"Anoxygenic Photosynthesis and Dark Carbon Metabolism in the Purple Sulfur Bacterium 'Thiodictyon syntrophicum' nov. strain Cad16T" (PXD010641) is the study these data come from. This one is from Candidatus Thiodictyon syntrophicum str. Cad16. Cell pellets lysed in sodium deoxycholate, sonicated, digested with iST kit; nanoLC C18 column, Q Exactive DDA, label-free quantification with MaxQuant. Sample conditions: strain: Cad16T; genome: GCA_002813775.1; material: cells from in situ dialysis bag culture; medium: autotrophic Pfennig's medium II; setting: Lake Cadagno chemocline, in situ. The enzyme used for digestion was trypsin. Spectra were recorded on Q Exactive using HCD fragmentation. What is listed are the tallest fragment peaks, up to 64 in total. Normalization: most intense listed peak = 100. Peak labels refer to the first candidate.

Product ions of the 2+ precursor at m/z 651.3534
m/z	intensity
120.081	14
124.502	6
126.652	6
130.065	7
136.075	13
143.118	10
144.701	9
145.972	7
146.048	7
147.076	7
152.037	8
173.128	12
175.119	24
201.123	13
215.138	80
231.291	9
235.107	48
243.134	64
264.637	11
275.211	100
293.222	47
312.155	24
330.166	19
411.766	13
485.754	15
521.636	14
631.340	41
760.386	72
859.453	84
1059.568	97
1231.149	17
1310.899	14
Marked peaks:
175.12	y1 +R
631.34	y5
760.39	y6 +E
859.45	y7 +V
1059.57	y9 +SL
243.13	b2 +LE
330.17	b3 +S
312.16	b3-H2O
215.14	a2
173.13	int. SL-CO
201.12	int. SL
Candidate peptides: {"LESLVEELVDR": "almost certain"}
Modifications: none; Formula: C56H96N14O21; Calculated monoisotopic mass: 1300.6874 Da; Precursor mass error: +3.7 ppm; Explained intensity: 58%; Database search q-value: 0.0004; Precursor neutral mass: 1300.692 Da; Stretches of unproven order: L1-E2, E7-D10